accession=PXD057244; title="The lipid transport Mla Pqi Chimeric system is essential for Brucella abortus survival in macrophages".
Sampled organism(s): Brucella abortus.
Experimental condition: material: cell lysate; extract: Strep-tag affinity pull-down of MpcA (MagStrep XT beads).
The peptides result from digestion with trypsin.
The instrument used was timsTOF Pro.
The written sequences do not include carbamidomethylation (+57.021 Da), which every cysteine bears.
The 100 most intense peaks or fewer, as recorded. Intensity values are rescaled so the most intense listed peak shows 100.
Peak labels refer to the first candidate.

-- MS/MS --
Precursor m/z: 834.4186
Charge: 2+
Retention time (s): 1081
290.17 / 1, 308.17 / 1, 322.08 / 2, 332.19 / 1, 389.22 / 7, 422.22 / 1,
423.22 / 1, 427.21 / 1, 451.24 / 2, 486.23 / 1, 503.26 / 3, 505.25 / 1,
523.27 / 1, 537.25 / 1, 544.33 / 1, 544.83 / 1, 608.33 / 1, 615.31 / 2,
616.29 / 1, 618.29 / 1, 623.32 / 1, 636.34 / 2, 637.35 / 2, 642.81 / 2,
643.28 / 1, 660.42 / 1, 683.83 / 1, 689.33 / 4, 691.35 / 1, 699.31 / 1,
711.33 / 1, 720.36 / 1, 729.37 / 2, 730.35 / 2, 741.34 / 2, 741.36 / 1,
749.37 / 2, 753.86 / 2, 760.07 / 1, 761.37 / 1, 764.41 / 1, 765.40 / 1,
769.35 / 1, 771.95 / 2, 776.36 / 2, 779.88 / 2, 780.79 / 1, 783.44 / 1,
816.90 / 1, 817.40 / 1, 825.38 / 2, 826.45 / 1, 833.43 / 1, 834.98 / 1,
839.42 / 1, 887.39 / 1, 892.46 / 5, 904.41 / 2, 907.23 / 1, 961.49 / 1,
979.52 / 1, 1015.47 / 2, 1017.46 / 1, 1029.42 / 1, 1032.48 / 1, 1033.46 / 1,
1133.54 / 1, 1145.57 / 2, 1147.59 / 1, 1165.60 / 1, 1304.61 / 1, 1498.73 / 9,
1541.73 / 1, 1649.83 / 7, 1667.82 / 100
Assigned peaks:
332.19	y3
389.22	y4
503.26	y5
689.33	y6
776.36	y7
1032.48	y9
1145.57	y10
749.37	y14++
308.17	b3
422.22	b5
523.27	b6
636.34	b7
764.41	b8
892.46	b9
761.37	b15++
486.23	y5-NH3
887.39	y8-NH3
1015.47	y9-NH3
615.31	y11-NH3++
769.35	y15-NH3++
505.25	b6-H2O
961.49	b10-H2O
1667.82	parent
Best hit: IGHGGTLQQSWNGNAK
Conf.: very high
Modifications: none; Molecular formula: C71H110N24O23; Calculated mass: 1666.8176 Da; Intensity explained: 65%; Cleavages seen: 12 of 15; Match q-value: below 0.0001; Protein match: Hypothetical membrane protein (BruAb1_1285, F8WJS4); Location: 104-119; Residues whose order the peaks leave open: I1-G2, N14-A15